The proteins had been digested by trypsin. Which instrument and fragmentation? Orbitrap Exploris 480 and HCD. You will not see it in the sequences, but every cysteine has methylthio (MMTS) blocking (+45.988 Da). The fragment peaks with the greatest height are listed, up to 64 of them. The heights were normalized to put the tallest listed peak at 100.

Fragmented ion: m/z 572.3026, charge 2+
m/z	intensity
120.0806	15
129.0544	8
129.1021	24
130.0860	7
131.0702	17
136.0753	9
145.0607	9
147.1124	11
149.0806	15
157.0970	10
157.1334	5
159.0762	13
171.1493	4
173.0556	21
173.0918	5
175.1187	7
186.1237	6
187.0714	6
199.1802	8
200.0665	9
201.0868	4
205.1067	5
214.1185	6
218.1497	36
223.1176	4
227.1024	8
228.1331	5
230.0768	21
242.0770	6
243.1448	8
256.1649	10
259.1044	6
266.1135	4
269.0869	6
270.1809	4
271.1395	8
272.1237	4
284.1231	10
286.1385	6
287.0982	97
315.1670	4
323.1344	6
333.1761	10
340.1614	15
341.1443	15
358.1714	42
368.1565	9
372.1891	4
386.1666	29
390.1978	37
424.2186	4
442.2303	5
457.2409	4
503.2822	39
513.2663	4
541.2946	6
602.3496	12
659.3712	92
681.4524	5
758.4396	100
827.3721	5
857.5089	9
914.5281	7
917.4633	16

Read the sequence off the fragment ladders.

The neutral mass is 1142.591 Da for the 2+ precursor at m/z 572.3026.

y ladder as read from the C-terminus, with water plus a proton (19.018) as the base:
y1 147.1124: +128.0946 = K
y2 218.1497: +71.0373 = A
y3 333.1761: +115.0264 = D
y4 390.1978: +57.0217 = G
y5 503.2822: +113.0844 = L/I
y6 602.3496: +99.0674 = V
y7 659.3712: +57.0216 = G
y8 758.4396: +99.0684 = V
y9 857.5089: +99.0693 = V
y10 914.5281: +57.0192 = G
What remains between the final y ion and the whole peptide (MH+)? 229.07 = a gap, perhaps D + N

b ladder (N-terminus first), start = proton (1.007):
b2 173.0556: +172.0483 = a gap, perhaps D + G
b3 230.0768: +57.0212 = G
b4 287.0982: +57.0214 = G
b5 386.1666: +99.0684 = V

Partial sequence: [gap 172.0483]GGVVGVLGDAK. I and L are not distinguished.

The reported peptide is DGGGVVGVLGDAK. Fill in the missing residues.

- DG: calculated 172.048, observed 172.0483
Its calculated mass is 1142.593 Da, and the precursor gives 1142.591.

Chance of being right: 99%
Identified fragments:
* 147.1124 = y1
* 218.1497 = y2
* 333.1761 = y3
* 390.1978 = y4
* 503.2822 = y5
* 602.3496 = y6
* 659.3712 = y7
* 758.4396 = y8
* 857.5089 = y9
* 914.5281 = y10
* 173.0556 = b2
* 230.0768 = b3
* 287.0982 = b4
* 386.1666 = b5
* 129.1021 = y1-H2O
* 130.0860 = y1-NH3
* 315.1670 = y3-H2O
* 372.1891 = y4-H2O
* 269.0869 = b4-H2O
* 368.1565 = b5-H2O
* 145.0607 = a2
* 259.1044 = a4
* 358.1714 = a5
* 157.0970 = internal GV
* 159.0762 = internal DA-CO
* 187.0714 = internal DA
* 214.1185 = internal GGV
* 256.1649 = internal GVV
* 270.1809 = internal GVL
* 271.1395 = internal GGGV
* 286.1385 = internal LGD